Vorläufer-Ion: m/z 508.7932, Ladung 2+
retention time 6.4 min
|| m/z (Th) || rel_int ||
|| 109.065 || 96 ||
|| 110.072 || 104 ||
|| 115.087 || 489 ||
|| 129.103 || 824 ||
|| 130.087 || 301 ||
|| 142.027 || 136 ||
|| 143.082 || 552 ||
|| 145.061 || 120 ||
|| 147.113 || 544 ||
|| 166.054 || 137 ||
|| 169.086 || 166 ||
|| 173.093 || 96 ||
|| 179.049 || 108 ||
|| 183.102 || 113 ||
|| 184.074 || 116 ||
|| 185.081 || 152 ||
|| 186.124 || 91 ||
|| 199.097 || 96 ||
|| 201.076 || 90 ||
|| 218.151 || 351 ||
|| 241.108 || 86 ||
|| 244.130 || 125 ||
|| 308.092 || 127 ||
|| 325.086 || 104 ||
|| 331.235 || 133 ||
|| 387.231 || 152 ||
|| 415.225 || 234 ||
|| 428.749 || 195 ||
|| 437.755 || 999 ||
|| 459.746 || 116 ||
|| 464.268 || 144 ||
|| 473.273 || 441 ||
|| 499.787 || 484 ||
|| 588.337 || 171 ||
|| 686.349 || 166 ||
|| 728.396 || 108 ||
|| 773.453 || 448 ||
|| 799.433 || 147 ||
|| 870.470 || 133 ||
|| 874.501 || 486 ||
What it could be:
- AATGKQELAK | 0.99
Mods: none
Formula: C43H77N13O15
Calculated monoisotopic mass: 1015.5662 Da
Error: +5.5 ppm
Explained intensity: 77%
From protein: Somatostatin (Sst, P60041)
Taxon: Mus musculus
Residues whose order the peaks leave open: G4-K5, Q6-E7
Peak annotations: [(437.755, "y8++"), (129.103, "y1-H2O"), (143.082, "b2"), (147.113, "y1"), (115.087, "a2"), (874.501, "y8"), (499.787, "p-H2O++"), (773.453, "y7"), (473.273, "y9++"), (218.151, "y2"), (130.087, "y1-NH3"), (428.749, "y8-H2O++"), (588.337, "y5"), (686.349, "b7"), (387.231, "y7++"), (799.433, "b8"), (464.268, "y9-H2O++"), (870.470, "b9"), (331.235, "y3"), (244.130, "b3"), (173.093, "AT internal"), (186.124, "GK internal")]

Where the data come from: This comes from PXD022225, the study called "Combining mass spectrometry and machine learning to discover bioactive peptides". Organism(s): Mus musculus. Experimental condition: material: brain; strain: C57BL/KS; genotype: Lepr db/+; health: lean control; time: age 15 weeks. Measurement was carried out with no protease digestion. These are HCD spectra.